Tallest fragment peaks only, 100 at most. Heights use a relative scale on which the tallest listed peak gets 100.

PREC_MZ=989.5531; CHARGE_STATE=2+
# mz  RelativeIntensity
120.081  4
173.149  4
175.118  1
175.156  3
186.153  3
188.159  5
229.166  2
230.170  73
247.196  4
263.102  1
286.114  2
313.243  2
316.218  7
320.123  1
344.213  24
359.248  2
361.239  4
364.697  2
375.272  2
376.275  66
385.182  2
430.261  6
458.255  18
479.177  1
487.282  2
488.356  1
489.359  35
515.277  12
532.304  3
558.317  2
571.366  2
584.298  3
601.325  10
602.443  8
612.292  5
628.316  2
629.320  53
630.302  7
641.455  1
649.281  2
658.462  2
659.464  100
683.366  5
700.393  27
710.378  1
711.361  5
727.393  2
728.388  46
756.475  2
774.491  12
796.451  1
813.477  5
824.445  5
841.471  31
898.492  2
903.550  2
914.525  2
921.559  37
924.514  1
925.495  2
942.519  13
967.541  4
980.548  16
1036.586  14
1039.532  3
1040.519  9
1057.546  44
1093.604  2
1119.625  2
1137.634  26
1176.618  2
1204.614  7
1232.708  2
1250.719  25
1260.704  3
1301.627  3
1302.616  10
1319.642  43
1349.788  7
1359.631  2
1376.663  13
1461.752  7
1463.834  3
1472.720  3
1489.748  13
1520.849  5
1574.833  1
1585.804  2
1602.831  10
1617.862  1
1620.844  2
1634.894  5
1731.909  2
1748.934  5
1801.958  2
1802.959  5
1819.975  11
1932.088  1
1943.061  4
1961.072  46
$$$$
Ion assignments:
376.275: y1
489.359: y2
602.443: y3
659.464: y4
774.491: y5
921.559: y6
1036.586: y7
1137.634: y8
1250.719: y9
1349.788: y10
1463.834: y11
1520.849: y12
1634.894: y13
344.213: b1
458.255: b2
515.277: b3
629.320: b4
728.388: b5
841.471: b6
942.519: b7
1057.546: b8
1204.614: b9
1319.642: b10
1376.663: b11
1489.748: b12
1602.831: b13
359.248: y1-NH3
641.455: y4-H2O
756.475: y5-H2O
903.550: y6-H2O
1119.625: y8-H2O
1232.708: y9-H2O
1617.862: y13-NH3
612.292: b4-NH3
710.378: b5-H2O
711.361: b5-NH3
824.445: b6-NH3
924.514: b7-H2O
925.495: b7-NH3
1039.532: b8-H2O
1040.519: b8-NH3
1301.627: b10-H2O
1302.616: b10-NH3
1359.631: b11-NH3
1472.720: b12-NH3
1585.804: b13-NH3
316.218: a1
430.261: a2
487.282: a3
601.325: a4
700.393: a5
813.477: a6
914.525: a7
1176.618: a9
1461.752: a12
1574.833: a13
980.548: precursor-H2O^2
263.102: int. DF
286.114: int. NGN
320.123: int. FDG
385.182: int. NGNV
479.177: int. TDFD
120.081: immonium F
230.170: whole tag
ID: [TMT6plex]-NNGNVLTDFDGLLK[TMT6plex]
Confidence: 0.99
Other candidates: -
PTMs: a TMT 6/10/11-plex tag on the N-terminus and a TMT 6/10/11-plex tag on K14
Monoisotopic mass: 1977.0937 Da
Precursor error: -1.0 ppm
Share of listed intensity explained: 86%
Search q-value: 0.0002
Precursor neutral mass: 1977.092 Da

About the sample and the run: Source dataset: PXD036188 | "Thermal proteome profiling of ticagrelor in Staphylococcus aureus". The sample was prepared from Staphylococcus aureus. Sample conditions: tmt mix: ticagrelor doses and temperatures (2D thermal proteome profiling). Proteins were proteolysed with trypsin. MS/MS acquired on Q Exactive.